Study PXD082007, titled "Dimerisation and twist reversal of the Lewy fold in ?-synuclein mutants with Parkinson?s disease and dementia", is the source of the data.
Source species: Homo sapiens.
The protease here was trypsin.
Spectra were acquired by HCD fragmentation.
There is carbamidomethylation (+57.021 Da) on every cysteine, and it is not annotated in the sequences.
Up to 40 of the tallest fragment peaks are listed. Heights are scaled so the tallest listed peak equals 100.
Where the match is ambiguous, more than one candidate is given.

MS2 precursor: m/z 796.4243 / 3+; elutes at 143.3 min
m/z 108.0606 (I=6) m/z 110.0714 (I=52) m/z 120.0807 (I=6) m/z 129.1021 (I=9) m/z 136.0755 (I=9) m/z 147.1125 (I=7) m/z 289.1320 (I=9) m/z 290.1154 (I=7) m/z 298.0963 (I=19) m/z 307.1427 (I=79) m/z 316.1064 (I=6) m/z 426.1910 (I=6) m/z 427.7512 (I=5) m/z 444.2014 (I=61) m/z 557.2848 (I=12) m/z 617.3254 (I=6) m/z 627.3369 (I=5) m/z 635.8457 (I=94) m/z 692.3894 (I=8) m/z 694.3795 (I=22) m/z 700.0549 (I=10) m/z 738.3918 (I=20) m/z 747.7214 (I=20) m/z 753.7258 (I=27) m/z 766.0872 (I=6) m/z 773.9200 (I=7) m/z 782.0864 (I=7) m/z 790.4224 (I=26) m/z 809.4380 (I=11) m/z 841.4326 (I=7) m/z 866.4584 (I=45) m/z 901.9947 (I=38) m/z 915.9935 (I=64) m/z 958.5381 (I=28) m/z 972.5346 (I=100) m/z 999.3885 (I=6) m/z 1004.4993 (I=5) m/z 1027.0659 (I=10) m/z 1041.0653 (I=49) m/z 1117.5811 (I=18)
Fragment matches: imm H = 110.0714, y1-H2O = 129.1021, imm Y = 136.0755, y1 = 147.1125, y2-H2O = 289.1320, y2-NH3 = 290.1154, int(HC) = 298.0963, y2 = 307.1427, y3-H2O = 426.1910, b7++ = 427.7512, y3 = 444.2014, y4 = 557.2848, b11-NH3++ = 627.3369, b11++ = 635.8457, b12++ = 692.3894, b13++ = 773.9200, prec-H2O+++ = 790.4224, b14++ = 809.4380, y7 = 841.4326, b15++ = 866.4584, b16++ = 915.9935, b17++ = 972.5346, y8 = 1004.4993, b18++ = 1041.0653, y9 = 1117.5811
Top hit: SRNNILRTSLDLYANVIHCK - 0.99
PTMs: only the fixed ones | Calculated mass: 2386.2539 Da | Error: -1.2 ppm | Intensity explained: 77% | Bonds covered: 10 of 19 | Source protein: Isocitrate dehydrogenase [NAD] subunit gamma, mitochondrial (IDH3G, P51553) | Location: 130-149 | Organism: Homo sapiens | Neutral mass: 2386.251 Da | Order not fixed by the main ion series: S1-R7, T8-D11